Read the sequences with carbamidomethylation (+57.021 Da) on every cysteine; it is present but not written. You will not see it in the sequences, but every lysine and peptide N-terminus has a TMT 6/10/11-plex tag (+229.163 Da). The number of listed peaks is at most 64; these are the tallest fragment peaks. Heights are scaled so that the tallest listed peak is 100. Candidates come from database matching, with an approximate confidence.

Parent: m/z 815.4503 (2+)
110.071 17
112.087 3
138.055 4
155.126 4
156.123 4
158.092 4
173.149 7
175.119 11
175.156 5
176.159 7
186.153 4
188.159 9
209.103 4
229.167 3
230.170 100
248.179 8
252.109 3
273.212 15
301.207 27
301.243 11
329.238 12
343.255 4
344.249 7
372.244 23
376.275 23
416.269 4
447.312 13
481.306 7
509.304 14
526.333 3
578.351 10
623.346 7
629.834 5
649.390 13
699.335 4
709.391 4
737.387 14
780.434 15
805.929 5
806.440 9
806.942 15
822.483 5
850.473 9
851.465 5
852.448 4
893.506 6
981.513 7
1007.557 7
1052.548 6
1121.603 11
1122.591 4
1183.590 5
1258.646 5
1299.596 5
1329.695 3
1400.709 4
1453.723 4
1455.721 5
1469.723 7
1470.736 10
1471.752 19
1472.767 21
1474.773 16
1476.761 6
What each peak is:
- imm(H), 110.07
- int. AH, 209.10
- cleaved tag, 230.17
- int. HN, 252.11
- a1, 273.21
- b1, 301.21
- a2, 344.25
- b2, 372.24
- y1, 376.28
- y2, 447.31
- a3, 481.31
- b3, 509.30
- y3, 578.35
- b4, 623.35
- y9^2+, 629.83
- y4, 649.39
- a5, 709.39
- b5, 737.39
- y5, 780.43
- precursor-18^2+, 806.44
- precursor-17^2+, 806.94
- a6, 822.48
- b6, 850.47
- y6, 893.51
- b7, 981.51
- y7, 1007.56
- b8, 1052.55
- y8, 1121.60
- b9, 1183.59
- y10, 1329.70
Proposed peptide: AAHNNLMAMAK (0.99)
Modified residues: only the fixed ones
Error: -2.2 ppm
Matched intensity: 64%
Bonds covered: 10 of 10
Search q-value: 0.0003
Protein's organism: Bos taurus

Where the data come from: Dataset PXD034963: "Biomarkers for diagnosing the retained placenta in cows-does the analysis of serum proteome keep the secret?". organism=Bos taurus. Serum proteins (35 µg) reduced with DTT, alkylated with iodoacetamide, acetone-precipitated, trypsin-digested, TMT sixplex labelled with pooled internal standard; nanoLC on C18 50 cm column, 120 min gradient, Q Exactive DDA. The digesting enzyme was trypsin. Acquisition instrument: Q Exactive.